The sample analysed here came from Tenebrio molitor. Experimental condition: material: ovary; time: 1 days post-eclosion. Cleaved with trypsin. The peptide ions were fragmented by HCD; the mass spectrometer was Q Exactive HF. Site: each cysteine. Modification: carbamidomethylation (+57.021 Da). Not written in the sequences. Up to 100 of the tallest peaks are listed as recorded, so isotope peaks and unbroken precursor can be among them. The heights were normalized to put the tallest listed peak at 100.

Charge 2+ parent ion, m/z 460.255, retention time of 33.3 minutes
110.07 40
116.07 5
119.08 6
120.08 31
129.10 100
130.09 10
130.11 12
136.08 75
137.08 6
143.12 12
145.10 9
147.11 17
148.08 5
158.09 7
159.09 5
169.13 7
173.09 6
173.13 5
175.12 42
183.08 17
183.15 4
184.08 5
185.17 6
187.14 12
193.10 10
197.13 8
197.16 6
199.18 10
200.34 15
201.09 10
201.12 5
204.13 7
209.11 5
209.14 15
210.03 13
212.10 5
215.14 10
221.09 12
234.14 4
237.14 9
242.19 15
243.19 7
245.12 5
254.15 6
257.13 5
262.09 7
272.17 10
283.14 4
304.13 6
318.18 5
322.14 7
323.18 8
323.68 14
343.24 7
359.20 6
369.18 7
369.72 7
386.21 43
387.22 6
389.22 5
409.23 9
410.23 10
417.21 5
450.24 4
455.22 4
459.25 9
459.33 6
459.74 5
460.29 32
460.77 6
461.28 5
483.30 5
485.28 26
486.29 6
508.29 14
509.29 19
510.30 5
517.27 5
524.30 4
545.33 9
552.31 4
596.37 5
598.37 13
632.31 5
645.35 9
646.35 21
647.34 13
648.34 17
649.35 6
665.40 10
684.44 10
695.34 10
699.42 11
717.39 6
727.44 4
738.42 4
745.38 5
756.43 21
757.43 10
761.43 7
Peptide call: YGTLVPNR (99%)
Mods: none
Theoretical neutral mass: 918.4923 Da
Source protein: RRM domain-containing protein (GEV33_013536, A0A8J6L7A3)
Neutral mass: 918.495 Da
Order taken from the database: P6-N7
Explained peaks: 136.08 -> immonium Y; 386.21 -> y3; 175.12 -> y1; 485.28 -> y4; 756.43 -> y7; 598.37 -> y5; 221.09 -> b2; 699.42 -> y6; 757.43 -> y7 iso1; 193.10 -> a2; 369.18 -> y3-NH3; 158.09 -> y1-NH3; 322.14 -> b3; 369.72 -> y7-H2O++; 486.29 -> y4 iso1; 717.39 -> a7; 387.22 -> y3 iso1; 304.13 -> b3-H2O; 137.08 -> immonium Y iso1; 745.38 -> b7; 417.21 -> b4-H2O; 738.42 -> y7-H2O